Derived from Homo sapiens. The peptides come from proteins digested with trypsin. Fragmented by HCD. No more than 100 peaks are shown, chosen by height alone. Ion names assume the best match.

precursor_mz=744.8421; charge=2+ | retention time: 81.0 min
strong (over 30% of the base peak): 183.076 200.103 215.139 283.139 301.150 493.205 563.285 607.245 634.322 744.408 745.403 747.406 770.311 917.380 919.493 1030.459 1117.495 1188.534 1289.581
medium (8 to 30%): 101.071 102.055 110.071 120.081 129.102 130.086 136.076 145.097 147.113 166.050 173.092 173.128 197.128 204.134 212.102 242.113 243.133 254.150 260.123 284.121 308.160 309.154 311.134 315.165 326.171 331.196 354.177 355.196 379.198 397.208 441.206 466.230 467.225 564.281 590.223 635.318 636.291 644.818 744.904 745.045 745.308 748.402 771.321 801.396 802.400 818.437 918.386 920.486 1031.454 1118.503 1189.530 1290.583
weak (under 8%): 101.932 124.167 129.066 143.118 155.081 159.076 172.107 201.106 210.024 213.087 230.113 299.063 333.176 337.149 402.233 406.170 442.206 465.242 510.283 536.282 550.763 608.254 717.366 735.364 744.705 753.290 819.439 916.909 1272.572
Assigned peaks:
y1 +K: 147.113
y2 +G: 204.134
y3 +E: 333.176
y4 +C(cam): 493.205
y5 +N: 607.245
y6 +Y: 770.311
y7 +F: 917.380
y8 +L: 1030.459
y9 +S: 1117.495
y10 +A: 1188.534
y11 +T: 1289.581
b2 +AQ: 200.103
b3 +T: 301.150
y1-H2O: 129.102
y1-NH3: 130.086
y3-H2O: 315.165
y5-NH3: 590.223
y6-NH3: 753.290
y11-H2O++: 636.291
b2-NH3: 183.076
b3-H2O: 283.139
b3-NH3: 284.121
b4-H2O: 354.177
b5-H2O: 441.206
a2: 172.107
TA-CO internal: 145.097
TA-H2O internal: 155.081
AS internal: 159.076
TA internal: 173.092
QT-H2O internal: 212.102
QT internal: 230.113
TAS-H2O internal: 242.113
TAS internal: 260.123
imm(Q): 101.071
imm(E): 102.055
imm(F): 120.081
imm(Y): 136.076
b2 isotope: 201.106
b5-H2O isotope: 442.206
y5 isotope: 608.254
y6 isotope: 771.321
y7 isotope: 918.386
y8 isotope: 1031.454
y9 isotope: 1118.503
y10 isotope: 1189.530
y11 isotope: 1290.583
Top candidate: AQTASLFYNC(cam)EGK - confident
Precursor error: -1.2 ppm
Cleavages seen: 11 of 12
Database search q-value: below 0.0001
From protein: Translation factor GUF1, mitochondrial (GUF1, Q8N442)
Species: Homo sapiens
Order not shown by the fragments: A1-Q2